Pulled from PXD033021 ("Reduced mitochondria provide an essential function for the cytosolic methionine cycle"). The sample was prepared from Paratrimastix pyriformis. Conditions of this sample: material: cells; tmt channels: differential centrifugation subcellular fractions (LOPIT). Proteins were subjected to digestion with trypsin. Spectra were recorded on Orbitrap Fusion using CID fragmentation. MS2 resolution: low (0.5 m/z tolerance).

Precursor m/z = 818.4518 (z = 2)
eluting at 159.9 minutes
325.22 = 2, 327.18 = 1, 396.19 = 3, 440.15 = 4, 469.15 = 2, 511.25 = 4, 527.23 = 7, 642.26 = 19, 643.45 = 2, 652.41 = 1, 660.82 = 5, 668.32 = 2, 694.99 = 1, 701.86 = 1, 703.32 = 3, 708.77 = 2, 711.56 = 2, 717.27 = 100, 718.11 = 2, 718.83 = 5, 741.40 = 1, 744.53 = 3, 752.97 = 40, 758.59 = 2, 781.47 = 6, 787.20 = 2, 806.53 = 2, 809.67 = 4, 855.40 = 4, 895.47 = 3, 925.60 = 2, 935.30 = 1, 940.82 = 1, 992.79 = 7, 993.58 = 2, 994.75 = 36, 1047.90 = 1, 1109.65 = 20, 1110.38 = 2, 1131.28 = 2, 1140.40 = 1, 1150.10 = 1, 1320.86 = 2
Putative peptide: [+229.1629]-FYQINVDPNIAL - 99%
Chemical formula: C74[13C]4H119N16[15N]O21 | Error: +1.2 ppm | Explained intensity: 32% | Bond coverage: 4 of 11 | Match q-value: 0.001 | Organism: Paratrimastix pyriformis | Precursor neutral mass: 1634.889 Da | Order taken from the database: F1-I4, P8-L12
Peak identities: y5 at 527.23, y6 at 642.26, y8 at 855.40, b4 at 781.47, b5 at 895.47, b6 at 994.75, b7 at 1109.65, parent-H2O^2+ at 809.67, y6 M+1 at 643.45